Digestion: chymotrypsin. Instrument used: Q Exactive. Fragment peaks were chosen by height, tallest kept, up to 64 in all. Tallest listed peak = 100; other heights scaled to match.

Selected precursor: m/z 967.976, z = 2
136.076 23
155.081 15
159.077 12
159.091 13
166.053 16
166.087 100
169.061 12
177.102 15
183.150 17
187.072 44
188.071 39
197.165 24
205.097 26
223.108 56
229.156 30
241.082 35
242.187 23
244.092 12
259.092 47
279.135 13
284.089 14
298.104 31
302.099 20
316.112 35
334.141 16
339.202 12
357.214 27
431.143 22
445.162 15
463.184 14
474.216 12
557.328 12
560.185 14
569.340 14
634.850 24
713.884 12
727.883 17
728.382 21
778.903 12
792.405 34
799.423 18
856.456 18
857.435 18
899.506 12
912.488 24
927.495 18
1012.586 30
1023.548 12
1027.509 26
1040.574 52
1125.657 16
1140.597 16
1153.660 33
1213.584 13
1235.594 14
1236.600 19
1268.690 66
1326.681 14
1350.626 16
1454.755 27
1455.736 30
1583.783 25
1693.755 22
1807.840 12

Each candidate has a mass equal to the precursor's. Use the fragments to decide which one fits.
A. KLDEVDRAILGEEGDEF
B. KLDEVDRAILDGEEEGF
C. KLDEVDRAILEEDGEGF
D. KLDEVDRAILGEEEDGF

Which one? B, KLDEVDRAILDGEEEGF. How many b and y ions match? 10 for A, 17 for B, 13 for C and 11 for D.

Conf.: near certain, 99%
Assignments:
mz,ion
159.077,int(GE-CO)
166.087,y1
169.061,int(GE-H2O)
187.072,int(GE)
205.097,y2-H2O
223.108,y2
241.082,int(EE-H2O)
242.187,b2
259.092,int(EE)
284.089,int(DGE-H2O)
298.104,int(GEE-H2O)
302.099,int(DGE)
316.112,int(GEE)
334.141,y3-H2O
339.202,b3-H2O
357.214,b3
431.143,int(DGEE)
463.184,y4-H2O
634.850,b11^2+
727.883,b13^2+
728.382,b13^2+ 13C
792.405,b14^2+
856.456,b7
927.495,b8
1012.586,a9
1023.548,b9-NH3
1040.574,b9
1153.660,b10
1235.594,y11
1236.600,y11 13C
1268.690,b11
1350.626,y12
1454.755,b13
1583.783,b14
1693.755,y15